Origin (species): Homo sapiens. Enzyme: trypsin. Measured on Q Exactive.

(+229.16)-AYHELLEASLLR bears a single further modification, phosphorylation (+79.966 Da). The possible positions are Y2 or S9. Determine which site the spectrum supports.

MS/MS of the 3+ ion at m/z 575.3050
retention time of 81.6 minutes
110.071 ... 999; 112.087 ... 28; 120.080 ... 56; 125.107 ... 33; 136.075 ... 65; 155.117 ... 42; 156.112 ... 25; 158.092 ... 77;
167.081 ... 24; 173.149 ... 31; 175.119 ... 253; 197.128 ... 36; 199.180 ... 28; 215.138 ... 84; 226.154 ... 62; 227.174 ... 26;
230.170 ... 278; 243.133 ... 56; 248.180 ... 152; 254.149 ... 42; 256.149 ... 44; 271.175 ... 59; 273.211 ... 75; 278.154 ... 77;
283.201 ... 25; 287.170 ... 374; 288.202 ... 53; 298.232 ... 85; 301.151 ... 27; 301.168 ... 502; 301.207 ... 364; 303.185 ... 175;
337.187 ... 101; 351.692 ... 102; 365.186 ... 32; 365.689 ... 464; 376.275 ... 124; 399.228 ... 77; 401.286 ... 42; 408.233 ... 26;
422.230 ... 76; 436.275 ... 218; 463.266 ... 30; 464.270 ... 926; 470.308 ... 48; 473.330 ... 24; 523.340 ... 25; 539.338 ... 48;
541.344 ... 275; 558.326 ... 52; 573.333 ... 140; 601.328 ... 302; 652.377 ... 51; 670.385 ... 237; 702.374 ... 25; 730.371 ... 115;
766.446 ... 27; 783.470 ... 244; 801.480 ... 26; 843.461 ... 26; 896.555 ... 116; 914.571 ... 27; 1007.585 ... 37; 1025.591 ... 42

When tested against b3++ at 301.168, b4++ at 365.689 and b2 at 464.270, the placement at S9 holds and the placement at Y2 does not. The modification resides on S9; written in full, (+229.16)-AYHELLEAS(+79.97)LLR.

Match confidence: almost certain, 99%
Peak identities: 110.071 imm H | 112.087 imm R-NH3 | 136.075 imm Y | 158.092 y1-NH3 | 175.119 y1 | 199.180 int. LL-CO | 215.138 int. EL-CO | 227.174 int. LL | 230.170 tag ion | 243.133 int. EL | 271.175 y2-NH3 | 273.211 a1 | 288.202 y2 | 301.168 b3++ | 301.207 b1 | 365.689 b4++ | 401.286 y3 | 422.230 b5++ | 436.275 a2 | 464.270 b2 | 470.308 y4-H3PO4 | 541.344 y5-H3PO4 | 573.333 a3 | 601.328 b3 | 670.385 y6-H3PO4 | 702.374 a4 | 730.371 b4 | 783.470 y7-H3PO4 | 843.461 b5 | 896.555 y8-H3PO4 | 1025.591 y9-H3PO4